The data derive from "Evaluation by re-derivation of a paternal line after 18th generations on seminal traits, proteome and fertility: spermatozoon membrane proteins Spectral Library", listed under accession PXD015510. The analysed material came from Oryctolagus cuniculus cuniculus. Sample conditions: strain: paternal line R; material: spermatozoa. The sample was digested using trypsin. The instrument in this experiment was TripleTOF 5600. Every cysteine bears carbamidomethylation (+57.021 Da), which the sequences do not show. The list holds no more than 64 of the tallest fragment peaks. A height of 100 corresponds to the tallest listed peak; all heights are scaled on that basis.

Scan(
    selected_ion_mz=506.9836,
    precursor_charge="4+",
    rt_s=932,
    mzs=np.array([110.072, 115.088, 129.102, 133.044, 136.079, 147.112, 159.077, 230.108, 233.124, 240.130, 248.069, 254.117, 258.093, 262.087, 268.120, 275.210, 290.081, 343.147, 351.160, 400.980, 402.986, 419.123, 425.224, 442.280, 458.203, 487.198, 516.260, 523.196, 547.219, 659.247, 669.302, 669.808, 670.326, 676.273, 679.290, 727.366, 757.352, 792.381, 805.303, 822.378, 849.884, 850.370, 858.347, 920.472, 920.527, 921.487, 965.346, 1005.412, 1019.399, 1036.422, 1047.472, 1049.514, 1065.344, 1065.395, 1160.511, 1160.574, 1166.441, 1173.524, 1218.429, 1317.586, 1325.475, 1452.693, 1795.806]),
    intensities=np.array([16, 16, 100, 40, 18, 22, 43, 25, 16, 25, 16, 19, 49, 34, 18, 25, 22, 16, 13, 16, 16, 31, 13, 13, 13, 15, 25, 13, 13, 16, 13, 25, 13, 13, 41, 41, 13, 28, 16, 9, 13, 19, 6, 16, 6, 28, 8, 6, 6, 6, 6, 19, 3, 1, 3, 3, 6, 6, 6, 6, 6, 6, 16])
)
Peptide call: TGAPCSLCEEKEECVKK, very high
Elemental formula: C81H137N23O31S3
Theoretical neutral mass: 2023.9013 Da
Share of listed intensity explained: 40%
Source protein: SCP domain-containing protein (A0A5F9DRM0)
Protein positions: 70-86
Measured neutral mass: 2023.905 Da
Order not fixed by the main ion series: T1-G2, S6-L7, C8-E9, E12-V15
Marked peaks: 147.112 y1; 275.210 y2; 792.381 y6; 920.472 y7; 1049.514 y8; 669.808 y10^2+; 849.884 y13^2+; 1795.806 y14; 159.077 b2; 487.198 b5; 129.102 y1-H2O; 516.260 y8-H2O^2+; 1160.574 y9-H2O; 669.302 b7-H2O; 419.123 internal CEE; 547.219 internal CEEK; 133.044 imm(C(cam))